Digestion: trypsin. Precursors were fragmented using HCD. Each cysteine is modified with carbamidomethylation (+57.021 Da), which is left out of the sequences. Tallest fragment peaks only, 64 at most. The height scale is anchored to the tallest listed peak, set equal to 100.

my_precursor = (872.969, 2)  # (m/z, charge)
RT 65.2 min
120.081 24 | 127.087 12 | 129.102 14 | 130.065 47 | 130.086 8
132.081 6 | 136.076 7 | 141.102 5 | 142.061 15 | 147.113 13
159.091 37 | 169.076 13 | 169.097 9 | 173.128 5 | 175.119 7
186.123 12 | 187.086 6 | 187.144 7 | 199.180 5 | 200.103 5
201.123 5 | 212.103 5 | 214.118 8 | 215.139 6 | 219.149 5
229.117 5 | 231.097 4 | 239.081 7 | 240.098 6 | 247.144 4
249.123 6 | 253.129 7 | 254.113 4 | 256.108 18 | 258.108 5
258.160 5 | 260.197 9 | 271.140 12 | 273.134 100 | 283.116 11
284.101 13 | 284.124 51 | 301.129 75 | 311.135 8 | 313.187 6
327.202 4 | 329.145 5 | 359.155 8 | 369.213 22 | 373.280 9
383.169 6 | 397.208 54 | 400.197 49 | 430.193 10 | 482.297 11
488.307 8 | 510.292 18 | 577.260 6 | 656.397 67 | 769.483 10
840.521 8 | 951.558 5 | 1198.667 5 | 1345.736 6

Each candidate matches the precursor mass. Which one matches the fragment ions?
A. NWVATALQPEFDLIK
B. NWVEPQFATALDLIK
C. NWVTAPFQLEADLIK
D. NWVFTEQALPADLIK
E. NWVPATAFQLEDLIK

D, peptide NWVFTEQALPADLIK. The matched b and y ions number 7 for A, 7 for B, 7 for C, 11 for D and 7 for E.

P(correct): 99%
Fragment assignments:
147.113: y1 +K
260.197: y2 +I
373.280: y3 +L
488.307: y4 +D
656.397: y6 +PA
769.483: y7 +L
840.521: y8 +A
1198.667: y11 +TEQ
1345.736: y12 +F
301.129: b2 +NW
400.197: b3 +V
129.102: y1-H2O
130.086: y1-NH3
951.558: y9-NH3
283.116: b2-H2O
284.101: b2-NH3
383.169: b3-NH3
273.134: a2
141.102: int PA-CO
169.097: int PA
200.103: int QA
201.123: int DL-CO
219.149: int VF-CO
229.117: int DL
231.097: int TE
240.098: int EQ-H2O
247.144: int VF
249.123: int FT
258.108: int EQ
284.124: int PAD
311.135: int EQA-H2O
313.187: int QAL
329.145: int EQA
359.155: int TEQ
397.208: int LPAD
430.193: int TEQA
510.292: int PADLI
120.081: F immonium
159.091: W immonium